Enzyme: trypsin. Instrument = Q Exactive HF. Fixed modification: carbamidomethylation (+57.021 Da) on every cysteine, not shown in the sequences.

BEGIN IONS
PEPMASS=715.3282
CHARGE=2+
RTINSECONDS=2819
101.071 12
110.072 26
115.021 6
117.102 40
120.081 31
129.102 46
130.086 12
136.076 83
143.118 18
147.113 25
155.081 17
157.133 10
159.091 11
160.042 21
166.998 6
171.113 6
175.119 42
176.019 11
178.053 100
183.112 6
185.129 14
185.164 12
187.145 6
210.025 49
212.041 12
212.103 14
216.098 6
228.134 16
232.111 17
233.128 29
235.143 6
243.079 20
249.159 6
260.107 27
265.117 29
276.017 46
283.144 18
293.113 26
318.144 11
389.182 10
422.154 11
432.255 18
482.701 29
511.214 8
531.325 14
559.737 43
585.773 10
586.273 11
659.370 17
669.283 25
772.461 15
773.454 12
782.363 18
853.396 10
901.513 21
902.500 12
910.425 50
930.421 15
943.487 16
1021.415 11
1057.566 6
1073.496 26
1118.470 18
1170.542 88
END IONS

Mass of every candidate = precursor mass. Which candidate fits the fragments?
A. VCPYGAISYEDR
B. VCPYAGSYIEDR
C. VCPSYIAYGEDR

Option A. Matches (b and y ions) = 9 for A, 7 for B and 5 for C.

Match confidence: 0.99
Fragment matches: 136.076 = Y immonium; 175.119 = y1; 232.111 = a2; 260.107 = b2; 318.144 = int(PYG); 389.182 = int(PYGA); 585.773 = y10^2; 586.273 = y10^2 isotope; 669.283 = y5; 782.363 = y6; 853.396 = y7; 910.425 = y8; 1073.496 = y9; 1170.542 = y10